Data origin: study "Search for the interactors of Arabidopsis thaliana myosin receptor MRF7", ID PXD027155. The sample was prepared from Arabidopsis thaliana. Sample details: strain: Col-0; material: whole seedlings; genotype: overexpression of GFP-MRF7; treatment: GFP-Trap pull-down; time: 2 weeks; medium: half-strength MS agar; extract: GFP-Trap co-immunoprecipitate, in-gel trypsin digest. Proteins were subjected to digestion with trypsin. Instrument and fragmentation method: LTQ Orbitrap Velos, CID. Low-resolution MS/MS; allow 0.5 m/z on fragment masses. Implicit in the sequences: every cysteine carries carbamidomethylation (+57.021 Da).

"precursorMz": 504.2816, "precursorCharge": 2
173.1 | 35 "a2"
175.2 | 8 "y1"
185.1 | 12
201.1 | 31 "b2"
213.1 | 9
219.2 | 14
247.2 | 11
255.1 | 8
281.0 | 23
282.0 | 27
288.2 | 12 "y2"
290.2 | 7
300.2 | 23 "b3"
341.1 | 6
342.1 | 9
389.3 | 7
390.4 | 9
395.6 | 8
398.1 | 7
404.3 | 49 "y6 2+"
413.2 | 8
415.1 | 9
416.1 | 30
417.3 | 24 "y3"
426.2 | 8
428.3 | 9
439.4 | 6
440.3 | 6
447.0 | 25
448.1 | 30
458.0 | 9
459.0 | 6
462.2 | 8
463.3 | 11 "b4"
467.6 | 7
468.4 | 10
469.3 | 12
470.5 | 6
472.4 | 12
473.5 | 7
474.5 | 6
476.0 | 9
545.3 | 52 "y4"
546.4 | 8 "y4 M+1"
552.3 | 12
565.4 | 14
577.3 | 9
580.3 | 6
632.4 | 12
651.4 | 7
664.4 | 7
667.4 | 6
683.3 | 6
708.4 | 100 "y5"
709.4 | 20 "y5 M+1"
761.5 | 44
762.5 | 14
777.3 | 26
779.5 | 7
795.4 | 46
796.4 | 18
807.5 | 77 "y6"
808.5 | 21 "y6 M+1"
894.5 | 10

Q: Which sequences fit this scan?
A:
* SLVYQELR (99%)